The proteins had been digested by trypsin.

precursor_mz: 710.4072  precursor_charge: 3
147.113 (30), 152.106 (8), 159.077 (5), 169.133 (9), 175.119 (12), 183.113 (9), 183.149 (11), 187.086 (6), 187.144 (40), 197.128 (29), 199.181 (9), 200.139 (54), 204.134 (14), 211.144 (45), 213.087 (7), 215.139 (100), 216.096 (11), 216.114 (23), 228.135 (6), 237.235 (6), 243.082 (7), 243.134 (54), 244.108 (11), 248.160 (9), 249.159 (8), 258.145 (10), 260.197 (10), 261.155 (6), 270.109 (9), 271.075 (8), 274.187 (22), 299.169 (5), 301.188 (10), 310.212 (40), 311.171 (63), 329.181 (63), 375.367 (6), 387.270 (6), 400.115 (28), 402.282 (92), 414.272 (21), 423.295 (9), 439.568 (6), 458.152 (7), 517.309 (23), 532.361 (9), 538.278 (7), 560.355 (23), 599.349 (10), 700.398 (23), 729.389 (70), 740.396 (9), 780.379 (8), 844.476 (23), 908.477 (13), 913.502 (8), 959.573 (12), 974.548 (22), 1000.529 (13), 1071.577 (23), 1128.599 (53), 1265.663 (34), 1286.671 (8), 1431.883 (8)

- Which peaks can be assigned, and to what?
  147.11 = y1 | 402.28 = y3 | 517.31 = y4 | 729.39 = y6 | 913.50 = y8 | 1071.58 = y10 | 1128.60 = y11 | 1265.66 = y12 | 844.48 = y16^2+ | 215.14 = b2 | 329.18 = b3 | 197.13 = b2-H2O | 311.17 = b3-H2O | 187.14 = a2 | 301.19 = a3 | 159.08 = int(AS) | 183.15 = int(IP-CO) | 200.14 = int(NI-CO) | 211.14 = int(IP) | 213.09 = int(PD) | 216.10 = int(TN) | 228.14 = int(NI) | 310.21 = int(PLV) | 423.30 = int(IPLV) | 560.36 = int(PLVLH)

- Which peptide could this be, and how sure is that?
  {"LTNIPLVLHGASAIPDDVRK": 0.99}

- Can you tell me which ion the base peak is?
  For m/z 215.139, the assignment is b2: the first 2 residues (LT), charge 1+.

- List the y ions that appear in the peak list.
  y1, y3, y4, y6, y8, y10, y11, y12 and y16.